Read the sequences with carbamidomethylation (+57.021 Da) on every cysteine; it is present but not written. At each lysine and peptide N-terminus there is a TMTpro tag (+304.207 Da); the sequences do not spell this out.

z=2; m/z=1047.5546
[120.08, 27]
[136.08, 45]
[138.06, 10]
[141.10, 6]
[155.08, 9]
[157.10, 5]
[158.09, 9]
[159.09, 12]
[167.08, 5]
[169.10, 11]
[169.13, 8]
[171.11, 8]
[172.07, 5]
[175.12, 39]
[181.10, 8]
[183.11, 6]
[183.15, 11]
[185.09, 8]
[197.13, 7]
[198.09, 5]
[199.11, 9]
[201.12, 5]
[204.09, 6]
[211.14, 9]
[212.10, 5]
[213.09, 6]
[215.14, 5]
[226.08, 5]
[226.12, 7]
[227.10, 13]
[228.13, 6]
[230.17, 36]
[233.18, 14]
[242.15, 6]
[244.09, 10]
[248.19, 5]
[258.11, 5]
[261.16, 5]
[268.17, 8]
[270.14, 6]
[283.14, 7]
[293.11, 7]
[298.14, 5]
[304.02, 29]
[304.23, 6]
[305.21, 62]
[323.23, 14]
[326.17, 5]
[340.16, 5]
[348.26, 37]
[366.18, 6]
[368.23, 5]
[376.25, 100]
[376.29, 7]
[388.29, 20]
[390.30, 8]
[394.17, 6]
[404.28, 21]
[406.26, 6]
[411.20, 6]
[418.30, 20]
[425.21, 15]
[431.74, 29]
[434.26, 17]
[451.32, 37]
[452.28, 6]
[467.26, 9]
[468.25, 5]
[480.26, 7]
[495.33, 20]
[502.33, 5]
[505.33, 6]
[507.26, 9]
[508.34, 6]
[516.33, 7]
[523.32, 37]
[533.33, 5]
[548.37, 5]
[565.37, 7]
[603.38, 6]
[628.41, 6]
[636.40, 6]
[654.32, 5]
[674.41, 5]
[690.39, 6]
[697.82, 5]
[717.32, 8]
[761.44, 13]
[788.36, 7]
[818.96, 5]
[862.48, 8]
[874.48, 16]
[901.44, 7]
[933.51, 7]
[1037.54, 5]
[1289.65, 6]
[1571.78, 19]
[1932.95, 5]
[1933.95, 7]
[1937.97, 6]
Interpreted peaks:
ion	m/z
y1	175.12
y3	425.21
y5	717.32
y6	788.36
y7	901.44
y11	1289.65
y14	1571.78
b1	376.25
b2	523.32
b6	862.48
b7	933.51
y1-17	158.09
a1	348.26
a2	495.33
int GAL	242.15
int PAN	283.14
int PANG	340.16
int PANGA	411.20
imm. F	120.08
imm. Y	136.08
tag ion	305.21
ID: AFPANGALFLAYEYSR, probability 0.99
Modifications: only the fixed ones | Formula: C93[13C]7H145N21[15N]2O26 | Precursor error: +1.9 ppm | Matched intensity: 40% | Bond coverage: 10 of 15 | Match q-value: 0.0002 | Taxon: Rattus norvegicus | Neutral mass: 2093.095 Da

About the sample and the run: The sample material stems from Rattus norvegicus. The sample: strain: Wistar (RjHan:WI), male; material: liver; fraction: 2. Cleaved with trypsin. Fragmentation was carried out by HCD, with Q Exactive HF as the instrument.